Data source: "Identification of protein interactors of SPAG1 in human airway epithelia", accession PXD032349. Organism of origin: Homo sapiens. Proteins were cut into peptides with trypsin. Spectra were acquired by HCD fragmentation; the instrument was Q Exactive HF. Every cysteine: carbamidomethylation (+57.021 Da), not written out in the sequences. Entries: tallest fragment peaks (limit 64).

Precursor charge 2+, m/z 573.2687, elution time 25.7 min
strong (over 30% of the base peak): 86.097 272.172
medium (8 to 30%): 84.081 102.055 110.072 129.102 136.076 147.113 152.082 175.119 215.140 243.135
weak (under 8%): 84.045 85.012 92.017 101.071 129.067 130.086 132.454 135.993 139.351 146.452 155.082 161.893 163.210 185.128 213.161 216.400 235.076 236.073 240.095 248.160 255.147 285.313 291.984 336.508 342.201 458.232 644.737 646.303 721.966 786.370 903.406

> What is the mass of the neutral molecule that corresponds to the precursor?
Applying (m/z − 1.00728) × 2 yields 1144.523 Da.

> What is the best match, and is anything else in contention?
LEEQCVDPR 0.95

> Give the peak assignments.
175.119 y1 | 272.172 y2 | 646.303 y5 | 903.406 y7 | 243.135 b2 | 255.147 y2-NH3 | 215.140 a2 | 84.045 immonium E-H2O | 86.097 immonium L/I | 101.071 immonium Q | 102.055 immonium E

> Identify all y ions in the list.
y1, y2, y5 and y7.

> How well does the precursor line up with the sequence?
Referenced to the computed m/z of 573.2664, the error is +4.0 ppm.